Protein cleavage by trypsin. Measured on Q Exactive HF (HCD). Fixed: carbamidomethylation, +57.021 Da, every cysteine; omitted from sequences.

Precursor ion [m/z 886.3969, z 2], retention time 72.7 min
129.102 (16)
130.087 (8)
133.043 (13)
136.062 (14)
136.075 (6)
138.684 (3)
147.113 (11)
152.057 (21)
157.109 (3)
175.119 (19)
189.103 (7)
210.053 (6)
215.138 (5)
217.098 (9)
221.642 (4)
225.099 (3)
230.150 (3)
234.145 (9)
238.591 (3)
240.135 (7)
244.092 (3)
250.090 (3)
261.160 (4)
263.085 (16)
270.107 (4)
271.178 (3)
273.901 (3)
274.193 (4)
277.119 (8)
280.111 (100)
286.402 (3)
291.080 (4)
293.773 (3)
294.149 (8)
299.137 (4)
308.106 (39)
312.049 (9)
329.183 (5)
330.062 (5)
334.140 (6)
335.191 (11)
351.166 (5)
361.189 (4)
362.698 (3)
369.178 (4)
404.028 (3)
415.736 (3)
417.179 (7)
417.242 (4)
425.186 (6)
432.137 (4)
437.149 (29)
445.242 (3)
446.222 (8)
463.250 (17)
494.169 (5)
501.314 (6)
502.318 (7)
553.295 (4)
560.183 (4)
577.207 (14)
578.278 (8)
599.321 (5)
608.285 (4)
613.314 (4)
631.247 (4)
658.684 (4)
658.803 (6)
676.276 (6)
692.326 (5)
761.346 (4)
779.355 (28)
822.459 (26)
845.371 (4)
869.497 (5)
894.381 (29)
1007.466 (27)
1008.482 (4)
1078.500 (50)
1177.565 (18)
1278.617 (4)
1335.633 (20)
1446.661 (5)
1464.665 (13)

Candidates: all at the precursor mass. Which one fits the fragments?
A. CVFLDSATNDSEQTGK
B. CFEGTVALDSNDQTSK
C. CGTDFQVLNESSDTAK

Choice B, CFEGTVALDSNDQTSK. Matched b and y ion counts: 1 for A, 17 for B and 2 for C.

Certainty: near certain
Annotated peaks:
* 280.111 = a2+
* 1078.500 = y10+
* 308.106 = b2+
* 437.149 = b3+
* 894.381 = y8+
* 779.355 = y7+
* 1007.466 = y9+
* 1335.633 = y13+
* 1177.565 = y11+
* 463.250 = y4+
* 129.102 = y1-H2O+
* 577.207 = b5-H2O+
* 1464.665 = y14+
* 133.043 = a1+
* 335.191 = y3+
* 147.113 = y1+
* 234.145 = y2+
* 578.278 = y5+
* 130.087 = y1-NH3+
* 446.222 = y4-NH3+
* 277.119 = FE internal
* 334.140 = FEG internal
* 676.276 = b6-H2O+
* 329.183 = GTVA internal
* 692.326 = y6+
* 494.169 = b4+
* 1446.661 = y14-H2O+
* 432.137 = DSND internal
* 1278.617 = y12+
* 761.346 = y7-H2O+
* 244.092 = DQ internal
* 445.242 = y4-H2O+